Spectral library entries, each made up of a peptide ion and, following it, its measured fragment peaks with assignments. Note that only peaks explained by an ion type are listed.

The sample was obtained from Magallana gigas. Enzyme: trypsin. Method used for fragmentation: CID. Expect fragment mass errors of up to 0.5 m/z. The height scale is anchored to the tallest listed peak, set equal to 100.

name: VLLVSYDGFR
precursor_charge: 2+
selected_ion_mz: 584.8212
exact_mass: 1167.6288
mz: [185.12,213.17,326.32,379.27,397.38,425.39,478.78,494.30,512.32,535.25,575.85,657.32,675.38,744.33,790.33,843.36,956.44]
int: [9,18,26,5,11,22,20,13,8,4,41,29,4,100,6,57,62]
assignment: ["a2","b2","b3","y3","a4","b4","y8²⁺","y4","b5","y9²⁺","prec-H2O²⁺","y5","b6","y6","b7","y7","y8"]
Match confidence: almost certain, 99%